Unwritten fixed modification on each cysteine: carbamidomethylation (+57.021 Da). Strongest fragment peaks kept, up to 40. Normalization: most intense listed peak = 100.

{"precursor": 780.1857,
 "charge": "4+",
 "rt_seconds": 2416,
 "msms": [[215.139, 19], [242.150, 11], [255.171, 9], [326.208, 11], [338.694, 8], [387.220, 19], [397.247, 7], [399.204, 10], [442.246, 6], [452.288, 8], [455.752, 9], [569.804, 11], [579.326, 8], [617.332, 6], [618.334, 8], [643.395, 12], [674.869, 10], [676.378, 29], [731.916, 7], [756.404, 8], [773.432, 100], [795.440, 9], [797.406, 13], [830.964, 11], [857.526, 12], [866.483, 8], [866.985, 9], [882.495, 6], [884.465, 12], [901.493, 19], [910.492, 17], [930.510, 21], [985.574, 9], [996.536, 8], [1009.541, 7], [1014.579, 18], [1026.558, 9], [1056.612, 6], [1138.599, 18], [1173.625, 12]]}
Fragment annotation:
mz,ion
579.326,y5
676.378,y6 +P
338.694,y6^2
773.432,y7 +P
387.220,y7^2
901.493,y8 +Q
1014.579,y9 +I
797.406,b7
399.204,b7^2
910.492,b8 +I
455.752,b8^2
1138.599,b10 +VE
569.804,b10^2
618.334,b11^2 +P
674.869,b12^2 +L
795.440,b14^2 +IQ
830.964,b15^2 +A
866.483,b16^2 +A
930.510,b18^2 +AG
756.404,y7-NH3
884.465,y8-NH3
882.495,a8
242.150,internal-IQ
452.288,internal-PLIQ
866.985,b16^2+i
Candidate: HRDLAGFIVEPLIQAAAGMIIQPPGYLAR
Probability: 99%
Could also be: none close
PTMs: none
Formula: C143H229N39O37S
Precursor mass error: +5.8 ppm
Bond coverage: 14 of 28
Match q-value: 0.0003
Species: Nitrospira moscoviensis
Order not shown by the fragments: H1-F7, V9-E10, I13-Q14, A17-G18, M19-I20, G25-R29

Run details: The origin of the sample is Nitrospira moscoviensis. The sample: strain: M-1; genome: NZ_CP011801.1; material: cells; medium: NOB mineral salts medium with nitrite; setting: membrane bioreactor, steady state; extract: membrane protein fraction (DDM solubilised). Proteins were digested with trypsin. Measurements were performed with Q Exactive as the instrument.